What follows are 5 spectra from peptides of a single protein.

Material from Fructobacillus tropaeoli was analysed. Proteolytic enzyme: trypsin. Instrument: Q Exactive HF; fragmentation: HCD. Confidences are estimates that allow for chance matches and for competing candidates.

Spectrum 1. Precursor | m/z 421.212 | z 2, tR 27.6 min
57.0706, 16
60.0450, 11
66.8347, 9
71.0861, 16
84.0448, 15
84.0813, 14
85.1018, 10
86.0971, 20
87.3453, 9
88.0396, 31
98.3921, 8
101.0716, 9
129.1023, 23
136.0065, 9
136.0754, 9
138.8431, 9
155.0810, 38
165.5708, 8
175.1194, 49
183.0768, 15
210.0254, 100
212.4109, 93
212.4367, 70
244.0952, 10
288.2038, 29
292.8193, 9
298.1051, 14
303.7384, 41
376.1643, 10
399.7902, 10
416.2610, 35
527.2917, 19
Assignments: y1 +R 175.1194, y2 +L 288.2038, y3 +Q 416.2610, b2 +[Gln->pyro-Glu]-QA 183.0768, b3 +D 298.1051, y4-NH3 527.2917, a1 84.0448, a2 155.0810, imm(L/I) 86.0971, imm(D) 88.0396, imm(Q) 101.0716
Top hit: [Gln->pyro-Glu]-QADQQLR, 0.99

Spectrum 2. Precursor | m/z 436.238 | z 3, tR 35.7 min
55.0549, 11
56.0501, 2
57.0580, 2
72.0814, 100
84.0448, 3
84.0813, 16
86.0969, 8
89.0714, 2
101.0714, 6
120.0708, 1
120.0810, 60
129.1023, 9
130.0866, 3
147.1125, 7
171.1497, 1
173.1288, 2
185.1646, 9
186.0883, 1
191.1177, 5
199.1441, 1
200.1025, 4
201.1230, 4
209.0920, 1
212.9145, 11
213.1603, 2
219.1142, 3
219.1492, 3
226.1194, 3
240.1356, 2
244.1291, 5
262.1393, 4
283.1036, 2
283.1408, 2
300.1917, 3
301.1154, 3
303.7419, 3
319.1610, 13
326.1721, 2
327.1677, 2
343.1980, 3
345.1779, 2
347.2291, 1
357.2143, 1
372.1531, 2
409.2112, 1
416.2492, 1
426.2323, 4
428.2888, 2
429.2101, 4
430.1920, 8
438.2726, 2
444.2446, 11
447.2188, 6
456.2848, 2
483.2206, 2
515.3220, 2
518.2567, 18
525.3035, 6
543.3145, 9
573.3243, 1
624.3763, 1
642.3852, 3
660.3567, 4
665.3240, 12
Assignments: y1 +K 147.1125, y2 +D 262.1393, y3 +G 319.1610, y4 +Q 447.2188, y5 +A 518.2567, y6 +F 665.3240, b2 +DK 244.1291, b3 +T 345.1779, b4 +V 444.2446, b5 +V 543.3145, b6 +V 642.3852, y1-H2O 129.1023, y1-NH3 130.0866, y4-H2O 429.2101, y4-NH3 430.1920, b2-H2O 226.1194, b3-H2O 327.1677, b4-H2O 426.2323, b5-H2O 525.3035, b6-H2O 624.3763, a4 416.2492, a5 515.3220, internal VV-CO 171.1497, internal TV-CO 173.1288, internal QG 186.0883, internal FA-CO 191.1177, internal VV 199.1441, internal AQ 200.1025, internal TV 201.1230, internal FA 219.1142, internal QGD 301.1154, internal AQGD 372.1531, internal KTVV 428.2888, imm(V) 72.0814, imm(Q-NH3) 84.0448, imm(K-NH3) 84.0813, imm(Q) 101.0714, imm(F) 120.0810
Top hit: DKTVVVFAQGDK, 0.99
Probable co-eluting peptide: VISPESLK (2+, m/z 436.76): b2 213.1603, b3 300.1917, y3 347.2291, y5 573.3243, y6 660.3567

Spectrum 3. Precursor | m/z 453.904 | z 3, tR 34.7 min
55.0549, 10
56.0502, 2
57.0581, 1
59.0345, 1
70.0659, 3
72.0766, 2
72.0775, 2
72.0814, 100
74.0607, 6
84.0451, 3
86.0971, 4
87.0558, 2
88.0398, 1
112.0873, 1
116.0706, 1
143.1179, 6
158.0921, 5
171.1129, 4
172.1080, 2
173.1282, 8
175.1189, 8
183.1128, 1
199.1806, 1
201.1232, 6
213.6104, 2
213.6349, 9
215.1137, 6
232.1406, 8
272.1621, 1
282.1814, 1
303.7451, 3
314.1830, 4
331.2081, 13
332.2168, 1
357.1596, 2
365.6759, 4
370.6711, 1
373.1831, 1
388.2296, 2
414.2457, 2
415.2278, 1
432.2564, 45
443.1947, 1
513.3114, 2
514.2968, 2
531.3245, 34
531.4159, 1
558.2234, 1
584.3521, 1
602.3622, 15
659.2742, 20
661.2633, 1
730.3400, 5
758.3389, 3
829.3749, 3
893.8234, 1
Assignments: y1 +R 175.1189, y2 +G 232.1406, y3 +V 331.2081, y4 +T 432.2564, y5 +V 531.3245, y6 +A 602.3622, b3 +TDR 373.1831, b6 +DGN 659.2742, b7 +V 758.3389, b8 +A 829.3749, y1-NH3 158.0921, y2-NH3 215.1137, y3-NH3 314.1830, y4-H2O 414.2457, y4-NH3 415.2278, y5-H2O 513.3114, y5-NH3 514.2968, y6-H2O 584.3521, b7-H2O++ 370.6711, a1 74.0607, internal VA-CO 143.1179, internal VA 171.1129, internal VT-CO 173.1282, internal VT-H2O 183.1128, internal VT 201.1232, internal AVT 272.1621, imm(V) 72.0814, imm(N) 87.0558, imm(D) 88.0398, imm(R-NH3) 112.0873
Top hit: TDRDGNVAVTVGR, 0.99

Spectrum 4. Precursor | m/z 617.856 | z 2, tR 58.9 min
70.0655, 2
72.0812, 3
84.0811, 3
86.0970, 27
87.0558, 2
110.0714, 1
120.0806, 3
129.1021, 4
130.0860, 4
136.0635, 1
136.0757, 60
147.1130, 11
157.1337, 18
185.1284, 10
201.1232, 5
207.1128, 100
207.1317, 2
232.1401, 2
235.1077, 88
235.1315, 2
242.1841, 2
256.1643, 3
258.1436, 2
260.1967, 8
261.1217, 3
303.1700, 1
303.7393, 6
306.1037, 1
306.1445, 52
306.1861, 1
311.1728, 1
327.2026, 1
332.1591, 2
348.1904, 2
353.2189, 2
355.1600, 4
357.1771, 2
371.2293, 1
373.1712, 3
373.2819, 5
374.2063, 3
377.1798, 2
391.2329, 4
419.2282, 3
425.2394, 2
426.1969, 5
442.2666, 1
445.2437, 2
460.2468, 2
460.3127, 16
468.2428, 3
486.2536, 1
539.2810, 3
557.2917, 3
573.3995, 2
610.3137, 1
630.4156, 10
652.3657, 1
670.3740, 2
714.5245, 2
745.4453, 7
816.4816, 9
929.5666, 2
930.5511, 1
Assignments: y1 +K 147.1130, y2 +L 260.1967, y3 +L 373.2819, y4 +S 460.3127, y5 +I 573.3995, y6 +G 630.4156, y7 +D 745.4453, y8 +A 816.4816, y9 +L 929.5666, b2 +AY 235.1077, b3 +A 306.1445, b4 +L 419.2282, y1-H2O 129.1021, y1-NH3 130.0860, y2-H2O 242.1841, a2 207.1128, a4 391.2329, internal AL-CO 157.1337, internal AL 185.1284, internal IS 201.1232, internal ALA 256.1643, internal GIS 258.1436, internal YAL 348.1904, internal LADG 357.1771, internal GISL 371.2293, internal DGIS 373.1712, imm(K-NH3) 84.0811, imm(L/I) 86.0970, imm(Y) 136.0757
Top hit: AYALADGISLLK, 0.99

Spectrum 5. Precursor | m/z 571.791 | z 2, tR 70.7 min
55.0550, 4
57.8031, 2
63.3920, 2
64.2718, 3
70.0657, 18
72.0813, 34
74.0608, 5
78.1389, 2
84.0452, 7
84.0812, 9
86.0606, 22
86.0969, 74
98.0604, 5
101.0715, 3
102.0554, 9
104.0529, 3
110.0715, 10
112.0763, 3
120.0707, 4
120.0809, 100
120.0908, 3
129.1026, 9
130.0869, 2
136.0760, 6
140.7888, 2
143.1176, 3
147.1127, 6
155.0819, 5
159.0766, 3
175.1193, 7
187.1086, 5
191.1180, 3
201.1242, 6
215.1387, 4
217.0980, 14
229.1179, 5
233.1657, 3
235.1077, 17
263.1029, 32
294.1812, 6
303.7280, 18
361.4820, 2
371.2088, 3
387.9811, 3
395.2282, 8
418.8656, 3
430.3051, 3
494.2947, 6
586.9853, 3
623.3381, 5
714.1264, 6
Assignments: y1 +K 147.1127, y2 +F 294.1812, y3 +T 395.2282, y4 +V 494.2947, y5 +E 623.3381, b2 +FD 263.1029, y1-H2O 129.1026, y1-NH3 130.0869, a2 235.1077, internal AS 159.0766, internal SV 187.1086, internal VT 201.1242, internal VE 229.1179, imm(V) 72.0813, imm(T) 74.0608, imm(E-H2O) 84.0452, imm(K-NH3) 84.0812, imm(E) 102.0554, imm(F) 120.0809
Top hit: FDASVEVTFK, 0.99

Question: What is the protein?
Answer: Large ribosomal subunit protein uL1 (rplA, A0A3F3H4S8).

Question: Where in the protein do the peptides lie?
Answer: AYALADGISLLK (21-32), FDASVEVTFK (39-48), QADQQLR (55-61), DKTVVVFAQGDK (73-84), TDRDGNVAVTVGR (166-178).

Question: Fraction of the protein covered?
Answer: Of the 230 residues in the protein, the peptides cover 54, or 23%.